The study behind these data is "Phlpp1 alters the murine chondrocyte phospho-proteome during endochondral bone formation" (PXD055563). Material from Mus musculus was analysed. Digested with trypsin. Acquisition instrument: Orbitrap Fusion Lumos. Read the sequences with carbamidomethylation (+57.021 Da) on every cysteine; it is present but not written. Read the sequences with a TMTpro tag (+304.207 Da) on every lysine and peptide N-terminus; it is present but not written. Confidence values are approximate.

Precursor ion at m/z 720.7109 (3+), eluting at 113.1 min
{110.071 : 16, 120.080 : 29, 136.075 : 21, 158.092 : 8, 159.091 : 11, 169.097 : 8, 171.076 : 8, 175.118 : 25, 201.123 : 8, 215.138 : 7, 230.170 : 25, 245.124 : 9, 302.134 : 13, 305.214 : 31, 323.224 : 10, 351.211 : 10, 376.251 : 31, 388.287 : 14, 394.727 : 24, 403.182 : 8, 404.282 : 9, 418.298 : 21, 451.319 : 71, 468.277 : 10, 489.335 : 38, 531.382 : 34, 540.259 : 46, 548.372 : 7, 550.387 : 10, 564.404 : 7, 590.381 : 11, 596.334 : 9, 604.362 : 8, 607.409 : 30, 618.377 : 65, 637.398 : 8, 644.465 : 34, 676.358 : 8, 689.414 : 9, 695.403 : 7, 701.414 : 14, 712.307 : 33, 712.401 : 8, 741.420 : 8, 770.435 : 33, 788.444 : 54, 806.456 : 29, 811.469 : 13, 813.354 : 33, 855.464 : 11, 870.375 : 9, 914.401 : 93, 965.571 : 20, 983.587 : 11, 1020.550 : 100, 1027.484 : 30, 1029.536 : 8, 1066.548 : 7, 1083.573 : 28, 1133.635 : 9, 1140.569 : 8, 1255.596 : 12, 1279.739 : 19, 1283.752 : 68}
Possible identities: {"ALETSVDLITTGDFMSR": "secure"}
Molecular formula: C87[13C]7H155N21[15N]2O32S
Monoisotopic mass: 2159.1105 Da
Mass error: +0.2 ppm
Bonds covered: 12 of 16
Organism: Mus musculus
Stretches of unproven order: T4-S5, G12-D13, F14-S16
Peaks accounted for:
Imm-F: 120.080
y1-NH3: 158.092
y1: 175.118
internal-IT: 215.138
y2-NH3: 245.124
internal-SVD: 302.134
cleaved tag: 305.214
b1: 376.251
internal-TSVD: 403.182
b2: 489.335
y4: 540.259
a3: 590.381
b3: 618.377
b4-H2O: 701.414
y6: 712.307
b5-H2O: 788.444
b5: 806.456
y7: 813.354
y8: 914.401
b7: 1020.550
y9: 1027.484
b8: 1133.635
y10: 1140.569
y11: 1255.596